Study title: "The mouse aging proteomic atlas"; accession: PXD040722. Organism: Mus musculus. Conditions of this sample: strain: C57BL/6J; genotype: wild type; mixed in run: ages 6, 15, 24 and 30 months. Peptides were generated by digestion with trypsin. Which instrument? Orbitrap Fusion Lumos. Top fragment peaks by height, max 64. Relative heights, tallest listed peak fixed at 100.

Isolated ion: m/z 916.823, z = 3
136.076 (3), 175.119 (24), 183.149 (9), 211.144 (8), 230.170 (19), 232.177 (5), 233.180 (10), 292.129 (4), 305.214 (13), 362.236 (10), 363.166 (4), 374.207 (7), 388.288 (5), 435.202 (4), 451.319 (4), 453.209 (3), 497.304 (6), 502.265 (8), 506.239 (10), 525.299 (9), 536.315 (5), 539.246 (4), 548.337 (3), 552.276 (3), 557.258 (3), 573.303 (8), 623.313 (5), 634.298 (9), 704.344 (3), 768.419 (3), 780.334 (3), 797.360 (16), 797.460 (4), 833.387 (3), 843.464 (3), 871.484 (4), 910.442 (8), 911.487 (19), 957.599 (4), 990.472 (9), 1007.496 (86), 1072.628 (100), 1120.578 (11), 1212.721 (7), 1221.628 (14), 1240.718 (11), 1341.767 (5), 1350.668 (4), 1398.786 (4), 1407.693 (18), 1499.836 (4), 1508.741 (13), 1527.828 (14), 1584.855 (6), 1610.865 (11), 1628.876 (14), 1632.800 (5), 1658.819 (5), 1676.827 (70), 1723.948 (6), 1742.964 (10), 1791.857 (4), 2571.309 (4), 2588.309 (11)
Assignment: (tmtpro)-GYK(tmtpro)DPATGETIPLYQAMER
Assignment confidence: firm
Formula: C110[13C]14H196N26[15N]4O37S
Calculated monoisotopic mass: 2747.4449 Da
Protein: Epiplakin (Eppk1, Q8R0W0)
Residues: 1985-2003
Organism: Mus musculus
Residues whose order the peaks leave open: P5-A6, M17-E18
Marked peaks:
136.076 3 Imm-Y
175.119 24 y1
183.149 9 internal-IP-CO
211.144 8 internal-IP
230.170 19 ?
232.177 5 ?
233.180 10 ?
292.129 4 internal-YQ
305.214 13 cleaved tag
362.236 10 b1
363.166 4 internal-YQA
374.207 7 internal-PLY
388.288 5 ?
435.202 4 y3
451.319 4 ?
453.209 3 ?
497.304 6 a2
502.265 8 internal-PLYQ
506.239 10 y4
525.299 9 b2
536.315 5 ?
539.246 4 ?
548.337 3 internal-K(tmtpro)D
552.276 3 y9-NH3 2+
557.258 3 internal-PATGET
573.303 8 internal-PLYQA
623.313 5 ?
634.298 9 y5
704.344 3 y12 2+
768.419 3 ?
780.334 3 y6-NH3
797.360 16 y6
797.460 4 ?
833.387 3 ?
843.464 3 ?
871.484 4 b11 2+
910.442 8 y7
911.487 19 ?
957.599 4 b3
990.472 9 y8-NH3
1007.496 86 y8
1072.628 100 b4
1120.578 11 y9
1212.721 7 a6
1221.628 14 y10
1240.718 11 b6
1341.767 5 b7
1350.668 4 y11
1398.786 4 b8
1407.693 18 y12
1499.836 4 a9
1508.741 13 y13
1527.828 14 b9
1584.855 6 ?
1610.865 11 b10-H2O
1628.876 14 b10
1632.800 5 ?
1658.819 5 y15-H2O
1676.827 70 y15
1723.948 6 b11-H2O
1742.964 10 ?
1791.857 4 y16
2571.309 4 ?
2588.309 11 ?